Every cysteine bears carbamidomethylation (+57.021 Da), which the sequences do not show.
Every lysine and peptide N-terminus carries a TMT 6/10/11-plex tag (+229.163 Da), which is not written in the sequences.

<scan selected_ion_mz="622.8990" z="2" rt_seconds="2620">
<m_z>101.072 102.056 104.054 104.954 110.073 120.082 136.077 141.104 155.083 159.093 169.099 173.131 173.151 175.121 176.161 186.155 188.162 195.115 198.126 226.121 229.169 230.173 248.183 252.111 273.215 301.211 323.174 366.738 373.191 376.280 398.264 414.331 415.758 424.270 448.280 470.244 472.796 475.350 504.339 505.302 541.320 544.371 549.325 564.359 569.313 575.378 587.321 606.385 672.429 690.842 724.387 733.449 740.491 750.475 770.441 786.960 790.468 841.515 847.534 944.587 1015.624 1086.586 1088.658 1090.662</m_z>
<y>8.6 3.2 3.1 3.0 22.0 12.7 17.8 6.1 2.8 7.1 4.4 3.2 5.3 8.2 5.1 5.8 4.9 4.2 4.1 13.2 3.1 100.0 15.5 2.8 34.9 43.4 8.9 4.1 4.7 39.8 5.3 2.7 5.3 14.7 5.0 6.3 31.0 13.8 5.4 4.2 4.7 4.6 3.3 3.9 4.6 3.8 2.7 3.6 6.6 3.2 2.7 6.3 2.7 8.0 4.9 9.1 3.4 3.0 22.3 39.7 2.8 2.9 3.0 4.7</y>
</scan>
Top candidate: APPQFVK, probability 95%
PTMs: only the fixed ones; Calculated monoisotopic mass: 1243.7694 Da; Mass error: +11.2 ppm; Intensity explained: 67%
Peak labels: 376.280 = y1; 475.350 = y2; 750.475 = y4; 847.534 = y5; 424.270 = y5++; 944.587 = y6; 472.796 = y6++; 301.211 = b1; 398.264 = b2; 770.441 = b5; 733.449 = y4-NH3; 415.758 = y5-NH3++; 273.215 = a1; 195.115 = internal PP; 198.126 = internal PQ-CO; 226.121 = internal PQ; 323.174 = internal PPQ; 373.191 = internal PQF; 470.244 = internal PPQF; 569.313 = internal PPQFV; 101.072 = Q immonium; 120.082 = F immonium; 230.173 = whole tag

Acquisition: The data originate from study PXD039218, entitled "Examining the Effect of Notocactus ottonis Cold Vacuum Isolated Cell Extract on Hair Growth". Skin proteins extracted, FASP trypsin digestion, TMT 10-plex labelling, basic pH reversed-phase stage-tip fractionation into 12 fractions, LC-MS/MS on Q Exactive. Conditions of this sample: organism: Mus musculus; material: skin; treatment: vehicle (propylene glycol, ethanol, water); time: 1 week; fraction: 4. The proteins were cleaved with trypsin. Note that the data were acquired on Q Exactive with HCD fragmentation.